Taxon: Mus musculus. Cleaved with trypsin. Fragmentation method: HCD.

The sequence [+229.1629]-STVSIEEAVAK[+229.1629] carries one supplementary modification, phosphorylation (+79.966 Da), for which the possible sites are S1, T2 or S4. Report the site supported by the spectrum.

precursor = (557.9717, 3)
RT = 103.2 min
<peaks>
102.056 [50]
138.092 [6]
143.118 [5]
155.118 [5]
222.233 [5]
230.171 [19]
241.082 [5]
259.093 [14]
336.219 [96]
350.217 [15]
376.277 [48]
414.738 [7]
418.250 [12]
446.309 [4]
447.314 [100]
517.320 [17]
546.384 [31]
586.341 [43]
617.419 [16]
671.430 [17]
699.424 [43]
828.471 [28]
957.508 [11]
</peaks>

Fits S4, not T2: b_2 at 418.250 and b_3 at 517.320. When tested against b_2 at 418.250 and b_3 at 517.320, the placement at S4 holds and the placement at S1 does not. The location is S4: [+229.1629]-STVS[+79.9663]IEEAVAK[+229.1629].

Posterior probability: 0.99
Labelled peaks: [(447.314, "y_2"), (102.056, "imm(E)"), (376.277, "y_1"), (586.341, "b_4-H3PO4"), (699.424, "b_5-H3PO4"), (546.384, "y_3"), (828.471, "b_6-H3PO4"), (230.171, "intact tag"), (517.320, "b_3"), (617.419, "y_4"), (259.093, "int. EE"), (418.250, "b_2"), (957.508, "b_7-H3PO4"), (241.082, "int. EE-H2O")]